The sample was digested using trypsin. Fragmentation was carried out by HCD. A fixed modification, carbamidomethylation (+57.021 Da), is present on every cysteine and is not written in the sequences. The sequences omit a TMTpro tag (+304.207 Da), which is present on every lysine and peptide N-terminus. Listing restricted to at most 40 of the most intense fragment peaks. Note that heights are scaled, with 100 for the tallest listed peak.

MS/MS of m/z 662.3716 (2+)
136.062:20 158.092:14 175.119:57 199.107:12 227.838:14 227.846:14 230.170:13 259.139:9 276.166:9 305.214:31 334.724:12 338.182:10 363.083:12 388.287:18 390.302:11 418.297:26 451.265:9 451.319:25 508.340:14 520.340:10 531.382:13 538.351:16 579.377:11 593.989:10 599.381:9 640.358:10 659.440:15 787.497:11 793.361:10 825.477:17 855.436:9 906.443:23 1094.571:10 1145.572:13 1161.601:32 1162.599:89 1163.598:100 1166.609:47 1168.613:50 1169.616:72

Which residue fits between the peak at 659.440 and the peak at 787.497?
Observed difference: 128.057. Matching residue: glutamine (Q). Residue mass: 128.059.

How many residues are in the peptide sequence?
Number of residues: 8.

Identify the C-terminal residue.
Arginine [R].

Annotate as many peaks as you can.
175.119 (y1), 276.166 (y2), 793.361 (y6), 906.443 (y7), 418.297 (b1), 531.382 (b2), 659.440 (b3), 787.497 (b4), 158.092 (y1-NH3), 259.139 (y2-NH3), 390.302 (a1), 305.214 (cleaved tag)

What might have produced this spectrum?
LLQQCTTR
Chance of being right: 0.99

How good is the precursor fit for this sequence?
The error is -1.1 ppm relative to the theoretical m/z of 662.3723.

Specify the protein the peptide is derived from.
TATA-binding protein-associated factor 172 (BTAF1, O14981), residues 904 to 911.

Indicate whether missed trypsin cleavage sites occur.
No, none.

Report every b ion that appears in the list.
b1, b2, b3 and b4.